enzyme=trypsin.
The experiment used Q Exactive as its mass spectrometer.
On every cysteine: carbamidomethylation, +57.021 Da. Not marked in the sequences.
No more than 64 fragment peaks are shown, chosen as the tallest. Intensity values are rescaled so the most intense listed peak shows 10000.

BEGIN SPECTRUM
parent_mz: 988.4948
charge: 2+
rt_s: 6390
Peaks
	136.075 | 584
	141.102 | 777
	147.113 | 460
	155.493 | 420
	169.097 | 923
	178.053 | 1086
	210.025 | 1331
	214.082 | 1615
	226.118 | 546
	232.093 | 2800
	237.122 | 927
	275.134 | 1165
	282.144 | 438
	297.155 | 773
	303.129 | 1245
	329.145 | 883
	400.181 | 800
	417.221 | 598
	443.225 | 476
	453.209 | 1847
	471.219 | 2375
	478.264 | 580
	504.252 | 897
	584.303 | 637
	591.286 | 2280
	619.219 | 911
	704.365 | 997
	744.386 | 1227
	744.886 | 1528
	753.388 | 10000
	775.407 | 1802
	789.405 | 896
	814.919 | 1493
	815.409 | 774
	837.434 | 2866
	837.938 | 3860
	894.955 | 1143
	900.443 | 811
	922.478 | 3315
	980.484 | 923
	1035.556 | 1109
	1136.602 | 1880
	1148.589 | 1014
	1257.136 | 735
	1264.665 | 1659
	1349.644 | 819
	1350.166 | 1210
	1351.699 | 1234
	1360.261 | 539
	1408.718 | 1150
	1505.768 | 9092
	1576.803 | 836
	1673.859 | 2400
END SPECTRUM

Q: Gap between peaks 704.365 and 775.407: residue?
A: The spacing of 71.042 matches alanine (A), whose residue mass is 71.037.

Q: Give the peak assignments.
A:
  417.221 y4
  504.252 y5
  591.286 y6
  704.365 y7
  775.407 y8
  922.478 y9
  1035.556 y10
  1136.602 y11
  1264.665 y13
  1351.699 y14
  1408.718 y15
  1505.768 y16
  753.388 y16^2+
  1576.803 y17
  1673.859 y18
  837.434 y18^2+
  232.093 b3
  303.129 b4
  400.181 b5
  471.219 b6
  744.386 y16-H2O^2+
  214.082 b3-H2O
  453.209 b6-H2O
  275.134 a4
  443.225 a6
  141.102 internal AP-CO
  169.097 internal AP
  226.118 internal GAP
  297.155 internal GAPA
  744.886 y16-H2O^2+ iso1
  837.938 y18^2+ iso1

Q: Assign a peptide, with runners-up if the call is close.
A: SSGAPAPGSGATIFALSSGQGR [0.99]

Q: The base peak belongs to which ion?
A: At m/z 753.388 the ion is y16^2+, which denotes the last 16 residues (PGSGATIFALSSGQGR), charge 2+.

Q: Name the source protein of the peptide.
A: 5-taurinomethyluridine-[tRNA] synthase subunit GTPB3, mitochondrial (GTPBP3, Q969Y2, Homo sapiens), residues 24 to 45.